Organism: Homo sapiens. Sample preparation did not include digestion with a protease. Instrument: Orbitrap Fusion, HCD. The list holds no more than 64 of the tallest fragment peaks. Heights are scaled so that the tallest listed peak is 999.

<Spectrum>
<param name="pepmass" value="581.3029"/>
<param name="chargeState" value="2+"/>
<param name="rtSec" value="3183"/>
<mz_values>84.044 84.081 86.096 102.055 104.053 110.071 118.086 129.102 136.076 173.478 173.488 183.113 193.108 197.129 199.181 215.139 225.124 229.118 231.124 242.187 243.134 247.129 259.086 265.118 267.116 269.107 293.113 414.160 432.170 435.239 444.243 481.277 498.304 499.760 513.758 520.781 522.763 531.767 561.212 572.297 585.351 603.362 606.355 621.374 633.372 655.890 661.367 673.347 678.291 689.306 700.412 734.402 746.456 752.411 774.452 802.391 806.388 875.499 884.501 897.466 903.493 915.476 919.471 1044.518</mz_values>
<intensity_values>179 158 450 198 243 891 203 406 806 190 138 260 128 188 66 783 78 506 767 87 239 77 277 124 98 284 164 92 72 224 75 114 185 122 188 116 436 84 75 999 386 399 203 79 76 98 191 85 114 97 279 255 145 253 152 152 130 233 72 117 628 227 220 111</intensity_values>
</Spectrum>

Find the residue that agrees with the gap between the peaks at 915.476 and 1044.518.
The step is 129.042; glutamate (E) has residue mass 129.043 and matches it.

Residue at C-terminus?
The residue is valine (V).

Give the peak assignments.
  84.044 imm. E-18
  84.081 imm. K-17
  86.096 imm. L/I
  102.055 a1
  104.053 imm. M
  110.071 imm. H
  118.086 y1
  136.076 imm. Y
  215.139 a2
  225.124 b2-18
  229.118 y2-18
  242.187 internal LK
  243.134 b2
  247.129 y2
  265.118 internal YE-28
  269.107 internal HM
  293.113 internal YE
  432.170 internal HMY
  513.758 b8-18^2
  522.763 b8^2
  561.212 internal HMYE
  572.297 p-18^2
  603.362 b5-18
  621.374 b5
  678.291 y5
  734.402 b6-18
  752.411 b6
  806.388 y6
  897.466 b7-18
  915.476 b7
  919.471 y7
  1044.518 b8

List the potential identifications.
ELLKHMYEV - 0.99

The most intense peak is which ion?
The ion at m/z 572.297 is p-18^2, corresponding to the whole peptide after loss of water.

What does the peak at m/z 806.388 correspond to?
m/z 806.388 represents y6, namely the last 6 residues (KHMYEV), charge 1+.

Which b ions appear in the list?
b2, b5, b6, b7 and b8.

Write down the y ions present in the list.
y1, y2, y5, y6 and y7.